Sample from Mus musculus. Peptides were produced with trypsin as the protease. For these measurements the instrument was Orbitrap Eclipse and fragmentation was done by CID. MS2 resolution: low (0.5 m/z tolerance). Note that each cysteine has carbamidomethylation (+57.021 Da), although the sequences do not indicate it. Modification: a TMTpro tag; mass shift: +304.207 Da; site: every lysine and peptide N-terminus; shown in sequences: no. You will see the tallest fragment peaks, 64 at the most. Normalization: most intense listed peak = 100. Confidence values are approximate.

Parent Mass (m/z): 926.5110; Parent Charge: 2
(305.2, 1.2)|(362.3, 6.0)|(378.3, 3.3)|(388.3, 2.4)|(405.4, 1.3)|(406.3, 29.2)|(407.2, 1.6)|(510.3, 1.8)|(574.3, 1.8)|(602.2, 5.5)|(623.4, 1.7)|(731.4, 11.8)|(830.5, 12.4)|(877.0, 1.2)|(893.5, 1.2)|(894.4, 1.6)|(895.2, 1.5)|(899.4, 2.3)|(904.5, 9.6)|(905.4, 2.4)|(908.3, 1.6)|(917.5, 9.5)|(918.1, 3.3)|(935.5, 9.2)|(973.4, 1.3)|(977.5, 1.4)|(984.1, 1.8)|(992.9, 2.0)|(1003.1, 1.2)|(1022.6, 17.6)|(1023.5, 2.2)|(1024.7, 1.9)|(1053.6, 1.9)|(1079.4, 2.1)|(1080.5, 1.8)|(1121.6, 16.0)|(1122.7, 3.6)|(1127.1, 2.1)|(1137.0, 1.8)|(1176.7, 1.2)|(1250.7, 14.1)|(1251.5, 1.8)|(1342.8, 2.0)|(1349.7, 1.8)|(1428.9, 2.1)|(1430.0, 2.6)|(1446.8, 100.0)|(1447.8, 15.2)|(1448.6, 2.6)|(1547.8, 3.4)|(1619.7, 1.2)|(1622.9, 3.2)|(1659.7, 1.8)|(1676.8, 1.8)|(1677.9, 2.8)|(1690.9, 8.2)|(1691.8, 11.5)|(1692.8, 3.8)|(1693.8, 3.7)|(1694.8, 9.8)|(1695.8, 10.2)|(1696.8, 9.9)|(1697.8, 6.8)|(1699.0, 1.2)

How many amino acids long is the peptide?
14 residues in total.

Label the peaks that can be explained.
| m/z | ion |
|---|---|
| 510.3 | y4 |
| 623.4 | y5 +L |
| 935.5 | y8 +PSQ |
| 1022.6 | y9 +S |
| 1121.6 | y10 +V |
| 1250.7 | y11 +E |
| 1446.8 | y13 +PV |
| 406.3 | b1 +T |
| 731.4 | b4 +PVE |
| 830.5 | b5 +V |
| 1342.8 | b10 |
| 1430.0 | b11 +S |
| 1677.9 | b13 +TF |
| 1428.9 | y13-H2O |
| 378.3 | a1 |
| 407.2 | b1 iso1 |
| 1023.5 | y9 iso1 |
| 1122.7 | y10 iso1 |
| 1447.8 | y13 iso1 |

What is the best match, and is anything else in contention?
- TPVEVSPSQLSTFR (0.99)

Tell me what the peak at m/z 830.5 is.
Identity of m/z 830.5: b5 - the first 5 residues (TPVEV), charge 1+.

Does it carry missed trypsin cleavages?
Missed cleavages: none.

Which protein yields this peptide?
Carbonic anhydrase 5A, mitochondrial (Ca5a, P23589), residues 244 to 257.